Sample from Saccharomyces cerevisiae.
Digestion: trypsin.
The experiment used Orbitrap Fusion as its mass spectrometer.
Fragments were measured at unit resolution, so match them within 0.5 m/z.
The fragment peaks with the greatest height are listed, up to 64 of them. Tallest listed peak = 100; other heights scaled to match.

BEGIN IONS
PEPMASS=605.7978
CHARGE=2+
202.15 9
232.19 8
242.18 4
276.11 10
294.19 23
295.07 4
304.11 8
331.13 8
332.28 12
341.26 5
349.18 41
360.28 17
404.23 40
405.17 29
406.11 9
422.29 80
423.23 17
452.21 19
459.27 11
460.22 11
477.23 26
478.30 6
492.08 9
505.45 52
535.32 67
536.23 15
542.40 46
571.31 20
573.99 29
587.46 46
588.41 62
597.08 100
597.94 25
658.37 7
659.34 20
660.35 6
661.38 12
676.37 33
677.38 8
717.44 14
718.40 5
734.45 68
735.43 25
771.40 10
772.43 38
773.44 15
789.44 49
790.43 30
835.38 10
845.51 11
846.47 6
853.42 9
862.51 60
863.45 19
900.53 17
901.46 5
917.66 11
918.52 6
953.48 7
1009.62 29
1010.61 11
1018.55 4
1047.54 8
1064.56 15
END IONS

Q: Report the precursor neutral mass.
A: M = (m/z − 1.00728) × 2 = 1209.581 Da.

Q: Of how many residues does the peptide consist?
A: 10 residues in total.

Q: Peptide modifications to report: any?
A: Yes. What should be reported: oxidation on M9.

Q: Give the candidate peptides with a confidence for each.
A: NSFQQALQM[Oxidation]K
Conf.: 0.99

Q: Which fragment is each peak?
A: 294.19 y2, 422.29 y3, 535.32 y4, 734.45 y6, 862.51 y7, 1009.62 y8, 505.45 y8++, 202.15 b2, 349.18 b3, 477.23 b4, 676.37 b6, 789.44 b7, 1064.56 b9, 276.11 y2-H2O, 404.23 y3-H2O, 717.44 y6-NH3, 845.51 y7-NH3, 331.13 b3-H2O, 332.28 b3-NH3, 459.27 b4-H2O, 658.37 b6-H2O, 659.34 b6-NH3, 771.40 b7-H2O, 772.43 b7-NH3, 900.53 b8-NH3, 1047.54 b9-NH3, 597.08 p-H2O++, 423.23 y3 13C, 478.30 b4 13C, 536.23 y4 13C, 660.35 b6-NH3 13C, 677.38 b6 13C, 718.40 y6-NH3 13C, 735.43 y6 13C, 773.44 b7-NH3 13C, 790.43 b7 13C, 846.47 y7-NH3 13C, 863.45 y7 13C, 901.46 b8-NH3 13C, 1010.61 y8 13C

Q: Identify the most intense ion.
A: That peak, m/z 597.08, is p-H2O++: the whole peptide after loss of water.